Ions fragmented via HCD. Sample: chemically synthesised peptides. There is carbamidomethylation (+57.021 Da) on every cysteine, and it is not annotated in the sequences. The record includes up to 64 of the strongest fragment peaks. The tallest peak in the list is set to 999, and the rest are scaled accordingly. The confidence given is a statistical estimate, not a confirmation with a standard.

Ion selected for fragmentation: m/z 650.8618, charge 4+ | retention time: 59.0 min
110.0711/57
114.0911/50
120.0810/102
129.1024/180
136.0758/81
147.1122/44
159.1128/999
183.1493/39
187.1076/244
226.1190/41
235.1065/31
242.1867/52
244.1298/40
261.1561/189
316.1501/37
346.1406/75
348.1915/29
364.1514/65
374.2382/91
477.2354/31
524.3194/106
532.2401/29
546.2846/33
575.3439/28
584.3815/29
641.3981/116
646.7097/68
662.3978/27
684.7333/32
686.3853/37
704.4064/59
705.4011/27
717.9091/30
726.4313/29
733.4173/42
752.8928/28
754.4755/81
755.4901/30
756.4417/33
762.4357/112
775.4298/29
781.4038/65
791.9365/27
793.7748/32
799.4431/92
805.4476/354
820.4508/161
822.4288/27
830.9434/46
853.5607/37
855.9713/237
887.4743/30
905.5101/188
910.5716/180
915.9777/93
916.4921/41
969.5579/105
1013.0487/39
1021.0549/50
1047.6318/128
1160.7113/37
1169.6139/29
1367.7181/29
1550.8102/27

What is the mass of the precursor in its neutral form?
First m/z − 1.00728, then × 4: 2599.418 Da.

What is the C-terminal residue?
K = lysine.

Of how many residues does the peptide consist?
A total of 24 residues.

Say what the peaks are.
147.1122 y1 +K
261.1561 y2 +N
374.2382 y3 +I
584.3815 y5 +PI
641.3981 y6 +G
754.4755 y7 +L
853.5607 y8 +V
910.5716 y9 +G
1047.6318 y10 +H
524.3194 y10^2
1160.7113 y11 +L
662.3978 y12^2 +Y
726.4313 y13^2 +Q
791.9365 y14^2 +M
820.4508 y15^2 +G
855.9713 y16^2 +A
905.5101 y17^2 +V
969.5579 y18^2 +K
646.7097 y18^3
733.4173 y20^3 +FL
762.4357 y21^3 +S
805.4476 y22^3 +E
187.1076 b2 +SV
316.1501 b3 +E
129.1024 y1-H2O
244.1298 y2-NH3
717.9091 y13-NH3^2
532.2401 b5-H2O
159.1128 a2
235.1065 internal SF
242.1867 internal LK
346.1406 internal ESF-H2O
348.1915 internal SFL
364.1514 internal ESF
477.2354 internal ESFL
110.0711 Imm-H
120.0810 Imm-F
136.0758 Imm-Y

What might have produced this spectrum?
1. SVESFLKVAGMQYLHGVLGPIINK, 0.99

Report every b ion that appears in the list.
b2 and b3.